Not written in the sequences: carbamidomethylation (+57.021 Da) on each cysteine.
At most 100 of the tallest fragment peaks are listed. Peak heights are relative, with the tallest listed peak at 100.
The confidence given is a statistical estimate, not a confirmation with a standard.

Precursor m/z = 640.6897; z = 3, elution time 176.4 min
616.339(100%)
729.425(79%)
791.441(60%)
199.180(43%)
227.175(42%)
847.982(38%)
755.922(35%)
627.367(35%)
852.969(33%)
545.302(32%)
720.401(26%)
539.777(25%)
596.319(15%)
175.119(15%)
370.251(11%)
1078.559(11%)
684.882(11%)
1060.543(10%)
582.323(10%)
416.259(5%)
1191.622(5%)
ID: SKLDRYDLSILAELQR (highly likely, 90%)
Calculated mass: 1919.0476 Da
Precursor mass error: -0.2 ppm
Share of listed intensity explained: 65%
Organism: Pseudomonas putida
Observed mass: 1919.047 Da
Peaks accounted for: y1 (175.119) | y3 (416.259) | y4 (545.302) | y5 (616.339) | y6 (729.425) | y14(2+) (852.969) | b9 (1078.559) | b9(2+) (539.777) | b10 (1191.622) | b10(2+) (596.319) | b9-H2O (1060.543) | int. IL-CO (199.180) | int. IL (227.175)

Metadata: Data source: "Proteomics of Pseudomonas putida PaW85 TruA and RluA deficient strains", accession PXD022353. The specimen is from Pseudomonas putida KT2440. Cells grown in M9 glucose + casamino acids to mid-log (OD580 ~1.0); whole-cell proteome trypsin digested; label-free LC-MS/MS on Agilent 1200 nanoLC with LTQ Orbitrap XL; MaxQuant/Perseus quantification. Recorded for this sample: strain: PaW85 (KT2440 isogenic); material: whole cells; genotype: wild type; medium: M9 glucose + casamino acids; time: mid-log phase. For digestion, trypsin was used. Spectra from LTQ Orbitrap XL.